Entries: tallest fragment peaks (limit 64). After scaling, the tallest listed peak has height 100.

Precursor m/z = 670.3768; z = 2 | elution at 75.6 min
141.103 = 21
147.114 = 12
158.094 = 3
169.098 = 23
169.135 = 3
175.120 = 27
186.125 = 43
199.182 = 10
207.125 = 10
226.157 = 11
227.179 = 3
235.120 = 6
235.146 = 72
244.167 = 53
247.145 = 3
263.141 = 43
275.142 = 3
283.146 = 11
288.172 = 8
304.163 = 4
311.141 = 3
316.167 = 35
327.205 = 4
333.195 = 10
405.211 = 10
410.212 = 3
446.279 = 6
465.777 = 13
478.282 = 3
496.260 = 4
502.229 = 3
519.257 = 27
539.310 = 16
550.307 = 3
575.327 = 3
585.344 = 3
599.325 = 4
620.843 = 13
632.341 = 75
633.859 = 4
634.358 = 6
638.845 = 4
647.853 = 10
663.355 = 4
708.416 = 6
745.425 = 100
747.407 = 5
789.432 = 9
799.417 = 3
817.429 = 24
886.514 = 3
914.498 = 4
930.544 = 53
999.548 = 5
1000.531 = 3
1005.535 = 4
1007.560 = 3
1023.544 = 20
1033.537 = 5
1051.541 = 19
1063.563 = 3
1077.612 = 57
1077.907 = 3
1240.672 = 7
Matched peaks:
158.094 y1-NH3
175.120 y1
235.146 a2
263.141 b2
283.146 YF-CO internal
304.163 y2
311.141 YF internal
333.195 FK[Carbamidomethyl] internal
405.211 y3
410.212 b3
446.279 FK[Carbamidomethyl]I internal
465.777 y7 2+
496.260 YFK[Carbamidomethyl] internal
502.229 y4-NH3
519.257 y4
539.310 y8 2+
620.843 y9 2+
632.341 y5
708.416 b5
745.425 y6
930.544 y7
1077.612 y8
1240.672 y9
Best candidate: VYFK[Carbamidomethyl]ILNTER (0.90)
Modified residues: carbamidomethylation on K4; Theoretical neutral mass: 1338.7296 Da; Explained intensity: 58%; Backbone bonds with an ion: 9 of 9; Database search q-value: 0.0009; Precursor neutral mass: 1338.739 Da; Residues whose order the peaks leave open: none

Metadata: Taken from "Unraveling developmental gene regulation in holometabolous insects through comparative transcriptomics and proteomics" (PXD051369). The sample was taken from Bombyx mori. The sample: material: whole animal; time: egg, freshly laid (white); stage: egg. Cleavage enzyme: trypsin. Instrument: Orbitrap Exploris 480, HCD.